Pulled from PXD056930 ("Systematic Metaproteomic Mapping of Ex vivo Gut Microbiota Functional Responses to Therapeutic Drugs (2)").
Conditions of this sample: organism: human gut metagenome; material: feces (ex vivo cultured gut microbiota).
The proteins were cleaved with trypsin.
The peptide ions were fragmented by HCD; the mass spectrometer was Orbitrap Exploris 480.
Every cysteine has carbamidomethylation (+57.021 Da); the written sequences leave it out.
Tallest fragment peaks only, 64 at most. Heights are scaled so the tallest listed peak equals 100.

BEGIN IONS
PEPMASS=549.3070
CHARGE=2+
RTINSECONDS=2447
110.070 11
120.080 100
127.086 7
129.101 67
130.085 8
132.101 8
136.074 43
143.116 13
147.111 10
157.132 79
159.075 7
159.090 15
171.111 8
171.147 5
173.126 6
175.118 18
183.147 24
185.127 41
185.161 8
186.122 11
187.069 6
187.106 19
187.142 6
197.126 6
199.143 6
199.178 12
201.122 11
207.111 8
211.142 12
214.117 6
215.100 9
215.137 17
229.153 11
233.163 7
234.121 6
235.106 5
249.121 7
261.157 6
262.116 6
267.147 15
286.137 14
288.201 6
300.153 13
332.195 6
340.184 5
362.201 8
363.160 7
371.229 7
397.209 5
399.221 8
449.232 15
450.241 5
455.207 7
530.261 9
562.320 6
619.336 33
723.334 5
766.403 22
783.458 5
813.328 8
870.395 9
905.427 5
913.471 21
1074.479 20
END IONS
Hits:
  AIFFGLSGTGK [0.70]
  ALFFGLSGTGK [0.15]
Leucine and isoleucine cannot be told apart here.
Explained peaks for the leading candidate:
mz,ion
147.111,y1
362.201,y4
449.232,y5
562.320,y6
619.336,y7
766.403,y8
913.471,y9
185.127,b2
332.195,b3
129.101,y1-H2O
130.085,y1-NH3
186.122,y2-H2O
187.106,y2-NH3
157.132,a2
143.116,int GL-CO
159.075,int GT
171.111,int GL
173.126,int LS-CO
201.122,int LS
233.163,int IF-CO
261.157,int IF
120.080,F immonium